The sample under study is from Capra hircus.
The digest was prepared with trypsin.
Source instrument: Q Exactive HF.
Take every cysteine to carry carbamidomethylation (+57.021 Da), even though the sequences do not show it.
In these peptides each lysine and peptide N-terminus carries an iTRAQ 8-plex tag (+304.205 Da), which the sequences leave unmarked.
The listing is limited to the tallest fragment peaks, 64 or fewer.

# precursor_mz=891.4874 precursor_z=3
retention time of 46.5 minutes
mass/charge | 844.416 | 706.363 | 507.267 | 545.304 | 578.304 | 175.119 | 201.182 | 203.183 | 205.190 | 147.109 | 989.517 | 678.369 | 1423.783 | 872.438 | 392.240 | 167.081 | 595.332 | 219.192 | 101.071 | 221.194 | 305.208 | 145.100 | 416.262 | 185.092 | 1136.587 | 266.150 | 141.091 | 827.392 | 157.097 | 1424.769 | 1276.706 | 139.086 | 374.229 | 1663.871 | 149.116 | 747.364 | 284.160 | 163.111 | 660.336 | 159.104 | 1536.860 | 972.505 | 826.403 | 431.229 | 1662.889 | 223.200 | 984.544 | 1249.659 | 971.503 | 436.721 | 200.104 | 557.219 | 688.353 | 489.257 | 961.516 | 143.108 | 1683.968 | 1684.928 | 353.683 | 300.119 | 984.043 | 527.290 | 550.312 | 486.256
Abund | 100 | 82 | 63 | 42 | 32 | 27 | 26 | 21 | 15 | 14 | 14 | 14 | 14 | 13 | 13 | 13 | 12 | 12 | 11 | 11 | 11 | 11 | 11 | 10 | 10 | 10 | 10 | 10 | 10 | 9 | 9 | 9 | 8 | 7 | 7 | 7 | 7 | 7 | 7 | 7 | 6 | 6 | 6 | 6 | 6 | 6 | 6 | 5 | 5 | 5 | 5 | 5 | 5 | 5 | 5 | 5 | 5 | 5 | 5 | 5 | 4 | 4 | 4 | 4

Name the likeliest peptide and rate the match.
SDAQPSVFLFKPSDEQLR
P(correct): 99%

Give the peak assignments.
101.071 imm Q, 157.097 int. PS-CO, 167.081 int. PS-H2O, 175.119 y(1), 185.092 int. PS, 200.104 int. AQ, 266.150 int. PSV-H2O, 284.160 int. PSV, 300.119 int. PSD, 392.240 b(1), 416.262 y(3), 431.229 int. PSVF, 489.257 b(2)-H2O, 507.267 b(2), 527.290 y(4)-H2O, 545.304 y(4), 550.312 a(3), 557.219 int. PSDEQ, 578.304 b(3), 660.336 y(5), 678.369 a(4), 688.353 b(4)-H2O, 706.363 b(4), 747.364 y(6), 826.403 y(7)-H2O, 827.392 y(7)-NH3, 844.416 y(7), 872.438 b(6)-H2O, 971.503 b(7)-H2O, 972.505 b(7)-NH3, 984.043 y(14)++, 984.544 y(14)++ 13C, 989.517 b(7), 1136.587 b(8), 1249.659 b(9), 1276.706 y(8), 1423.783 y(9), 1536.860 y(10), 1683.968 y(11)

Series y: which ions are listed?
y1, y3, y4, y5, y6, y7, y8, y9, y10, y11 and y14.